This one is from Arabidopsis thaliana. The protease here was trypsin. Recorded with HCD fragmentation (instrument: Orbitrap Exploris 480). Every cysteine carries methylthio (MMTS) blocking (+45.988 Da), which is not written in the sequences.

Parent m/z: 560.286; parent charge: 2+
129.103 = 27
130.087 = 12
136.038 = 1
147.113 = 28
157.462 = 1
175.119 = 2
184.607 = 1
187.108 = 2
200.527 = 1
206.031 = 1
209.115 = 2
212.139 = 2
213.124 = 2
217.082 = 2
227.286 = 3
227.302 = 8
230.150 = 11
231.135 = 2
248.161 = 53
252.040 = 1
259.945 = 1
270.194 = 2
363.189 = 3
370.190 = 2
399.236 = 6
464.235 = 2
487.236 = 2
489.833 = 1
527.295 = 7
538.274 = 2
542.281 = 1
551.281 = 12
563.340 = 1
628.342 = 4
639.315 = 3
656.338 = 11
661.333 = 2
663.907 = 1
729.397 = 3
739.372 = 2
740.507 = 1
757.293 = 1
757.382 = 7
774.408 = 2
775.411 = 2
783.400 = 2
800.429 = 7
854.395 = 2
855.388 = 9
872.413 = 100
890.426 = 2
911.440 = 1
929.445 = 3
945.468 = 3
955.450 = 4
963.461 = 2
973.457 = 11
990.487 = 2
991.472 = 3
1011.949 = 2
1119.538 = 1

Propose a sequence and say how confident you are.
RLEQETDTK
Confidence in the match: 99%
Also possible: -

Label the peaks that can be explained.
147.113,y1
248.161,y2
363.189,y3
464.235,y4
963.461,y8
270.194,b2
399.236,b3
527.295,b4
656.338,b5
757.382,b6
872.413,b7
973.457,b8
487.236,b8^2+
129.103,y1-18
130.087,y1-17
230.150,y2-18
231.135,y2-17
639.315,b5-17
739.372,b6-18
370.190,b6-18^2+
854.395,b7-18
855.388,b7-17
955.450,b8-18
628.342,a5
945.468,a8
551.281,prec-18^2+
217.082,internal TD

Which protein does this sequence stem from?
V-type proton ATPase subunit G1 (VHA-G1, O82628), residues 74 to 82; number of other genes with the same peptide: 1.

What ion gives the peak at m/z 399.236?
You are looking at b3 at m/z 399.236, which corresponds to the first 3 residues (RLE), charge 1+.

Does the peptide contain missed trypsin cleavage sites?
1; cleavage was missed after R1.

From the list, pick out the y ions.
y1, y2, y3, y4 and y8.